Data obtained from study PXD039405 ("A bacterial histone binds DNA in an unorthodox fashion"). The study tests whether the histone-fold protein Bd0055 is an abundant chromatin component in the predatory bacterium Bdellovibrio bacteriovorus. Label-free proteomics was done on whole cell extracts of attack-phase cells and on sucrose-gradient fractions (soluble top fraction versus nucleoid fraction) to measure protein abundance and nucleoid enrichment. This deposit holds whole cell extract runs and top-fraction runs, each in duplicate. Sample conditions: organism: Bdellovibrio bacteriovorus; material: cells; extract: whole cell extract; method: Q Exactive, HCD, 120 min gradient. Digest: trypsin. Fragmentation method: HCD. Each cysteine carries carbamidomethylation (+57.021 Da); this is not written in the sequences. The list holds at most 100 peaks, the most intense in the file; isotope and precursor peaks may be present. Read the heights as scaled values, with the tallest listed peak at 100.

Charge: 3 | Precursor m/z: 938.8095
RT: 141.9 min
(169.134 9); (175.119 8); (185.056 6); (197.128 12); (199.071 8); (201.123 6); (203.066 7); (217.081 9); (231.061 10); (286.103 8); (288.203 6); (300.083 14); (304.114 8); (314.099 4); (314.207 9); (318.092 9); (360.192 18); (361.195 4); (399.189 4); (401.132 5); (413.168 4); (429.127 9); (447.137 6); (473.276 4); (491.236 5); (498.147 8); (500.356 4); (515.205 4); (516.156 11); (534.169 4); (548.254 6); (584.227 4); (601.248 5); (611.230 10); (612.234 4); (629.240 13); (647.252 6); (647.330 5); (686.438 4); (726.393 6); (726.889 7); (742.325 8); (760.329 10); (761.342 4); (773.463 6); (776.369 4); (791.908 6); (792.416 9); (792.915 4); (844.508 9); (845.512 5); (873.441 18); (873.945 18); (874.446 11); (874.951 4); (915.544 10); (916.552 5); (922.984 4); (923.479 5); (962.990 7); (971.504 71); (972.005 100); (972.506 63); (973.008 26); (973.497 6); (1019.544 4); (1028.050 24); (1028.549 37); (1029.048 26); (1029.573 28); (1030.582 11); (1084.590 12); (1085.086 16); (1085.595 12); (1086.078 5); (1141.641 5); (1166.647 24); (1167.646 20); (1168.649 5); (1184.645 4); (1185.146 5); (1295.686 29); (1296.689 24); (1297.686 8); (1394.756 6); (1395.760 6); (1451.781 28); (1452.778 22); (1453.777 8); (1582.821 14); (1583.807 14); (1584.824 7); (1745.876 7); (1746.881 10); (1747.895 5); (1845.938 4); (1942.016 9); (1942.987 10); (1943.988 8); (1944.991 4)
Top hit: DDSESLLLPVYMGVEHNAASWLVLR, 99%
Theoretical neutral mass: 2813.4058 Da; Explained intensity: 89%; Cleavages seen: 22 of 24; Organism: Bdellovibrio bacteriovorus
Assignments: PV-28 internal 169.134, y1 175.119, PV internal 197.128, SE-18 internal 199.071, SL internal 201.123, a2 203.066, SE internal 217.081, b2 231.061, SES-18 internal 286.103, y2 288.203, b3-18 300.083, SES internal 304.114, SLL internal 314.207, b3 318.092, PVY internal 360.192, PVY internal iso1 361.195, b4-18 429.127, b4 447.137, LPVY internal 473.276, PVYM internal 491.236, y4 500.356, b5-18 516.156, b5 534.169, PVYMG internal 548.254, b6-18 629.240, b6 647.252, y5 686.438, y13(2+) 726.393, y13(2+) iso1 726.889, b7-18 742.325, b7 760.329, y6 773.463, y14(2+) 791.908, y14(2+) iso1 792.416, y14(2+) iso2 792.915, y7 844.508, y7 iso1 845.512, y15(2+) 873.441, y15(2+) iso1 873.945, y15(2+) iso2 874.446, y15(2+) iso3 874.951, y8 915.544, y8 iso1 916.552, y16(2+) 922.984, y16(2+) iso1 923.479, y17-17(2+) 962.990, y17(2+) 971.504, y17(2+) iso1 972.005, y17(2+) iso2 972.506, y17(2+) iso3 973.008, y18-17(2+) 1019.544, y18(2+) 1028.050, y18(2+) iso1 1028.549, y18(2+) iso2 1029.048, y9 1029.573, y9 iso1 1030.582, y19(2+) 1084.590, y19(2+) iso1 1085.086, y19(2+) iso2 1085.595, y10 1166.647, y10 iso1 1167.646, y10 iso2 1168.649, y21(2+) 1184.645, y21(2+) iso1 1185.146, y11 1295.686, y11 iso1 1296.689, y11 iso2 1297.686, y12 1394.756, y12 iso1 1395.760, y13 1451.781, y13 iso1 1452.778, y13 iso2 1453.777, y14 1582.821, y15 1745.876, y15 iso1 1746.881, y15 iso2 1747.895, y17 1942.016